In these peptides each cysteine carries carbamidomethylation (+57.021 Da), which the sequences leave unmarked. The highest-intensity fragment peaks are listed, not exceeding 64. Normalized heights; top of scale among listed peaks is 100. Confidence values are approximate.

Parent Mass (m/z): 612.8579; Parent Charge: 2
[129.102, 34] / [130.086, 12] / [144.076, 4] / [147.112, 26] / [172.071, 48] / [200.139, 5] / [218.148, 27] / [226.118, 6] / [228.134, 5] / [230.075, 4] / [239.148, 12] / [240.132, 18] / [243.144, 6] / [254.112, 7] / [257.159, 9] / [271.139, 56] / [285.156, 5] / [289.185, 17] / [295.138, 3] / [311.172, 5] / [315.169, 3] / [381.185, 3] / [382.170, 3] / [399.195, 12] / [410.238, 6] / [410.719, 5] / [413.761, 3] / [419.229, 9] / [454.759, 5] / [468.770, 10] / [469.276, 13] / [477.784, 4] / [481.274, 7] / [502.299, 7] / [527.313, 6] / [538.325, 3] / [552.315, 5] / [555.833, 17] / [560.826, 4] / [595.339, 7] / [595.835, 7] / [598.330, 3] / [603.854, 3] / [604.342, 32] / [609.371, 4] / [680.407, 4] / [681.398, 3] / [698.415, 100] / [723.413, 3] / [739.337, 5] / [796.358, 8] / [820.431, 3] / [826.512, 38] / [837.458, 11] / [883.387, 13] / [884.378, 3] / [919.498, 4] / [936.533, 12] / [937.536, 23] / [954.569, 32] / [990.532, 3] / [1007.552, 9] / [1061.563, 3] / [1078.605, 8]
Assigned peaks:
| m/z | ion |
|---|---|
| 147.112 | y1 +K |
| 218.148 | y2 +A |
| 289.185 | y3 +A |
| 502.299 | y5 +NV |
| 698.415 | y7 +PV |
| 826.512 | y8 +K |
| 413.761 | y8++ |
| 954.569 | y9 +Q |
| 477.784 | y9++ |
| 555.833 | y11++ +GV |
| 172.071 | b2 +NG |
| 271.139 | b3 +V |
| 399.195 | b4 +Q |
| 723.413 | b7 +KPV |
| 837.458 | b8 +N |
| 419.229 | b8++ |
| 936.533 | b9 +V |
| 468.770 | b9++ |
| 1007.552 | b10 +A |
| 1078.605 | b11 +A |
| 129.102 | y1-H2O |
| 130.086 | y1-NH3 |
| 200.139 | y2-H2O |
| 681.398 | y7-NH3 |
| 937.536 | y9-NH3 |
| 469.276 | y9-NH3++ |
| 254.112 | b3-NH3 |
| 381.185 | b4-H2O |
| 382.170 | b4-NH3 |
| 820.431 | b8-NH3 |
| 410.719 | b8-NH3++ |
| 919.498 | b9-NH3 |
| 990.532 | b10-NH3 |
| 1061.563 | b11-NH3 |
| 144.076 | a2 |
| 243.144 | a3 |
| 603.854 | precursor-H2O++ |
| 604.342 | precursor-NH3++ |
| 228.134 | int. VQ |
| 257.159 | int. QK |
| 285.156 | int. GVQ |
| 311.172 | int. PVN |
| 410.238 | int. PVNV |
| 481.274 | int. PVNVA |
| 552.315 | int. PVNVAA |
Match: NGVQKPVNVAAK
Certainty: 0.99
Error: +2.1 ppm
Intensity explained: 84%
Cleavages seen: 10 of 11
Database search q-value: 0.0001
From protein: Nucleolar protein dao-5 (dao-5, Q9XVS4)
Protein positions: 94-105
Measured neutral mass: 1223.701 Da
Stretches of unproven order: P6-V7

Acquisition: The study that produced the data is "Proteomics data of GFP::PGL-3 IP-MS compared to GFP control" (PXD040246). The biological material was derived from Caenorhabditis elegans. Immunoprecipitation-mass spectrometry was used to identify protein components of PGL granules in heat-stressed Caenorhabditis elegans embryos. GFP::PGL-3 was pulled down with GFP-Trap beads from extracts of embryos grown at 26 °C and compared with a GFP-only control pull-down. Experimental condition: material: embryos; treatment: heat stress (26 °C); extract: GFP-Trap immunoprecipitation. The peptides come from proteins digested with trypsin. Tandem mass spectra were obtained on Orbitrap Exploris 480 by means of HCD fragmentation.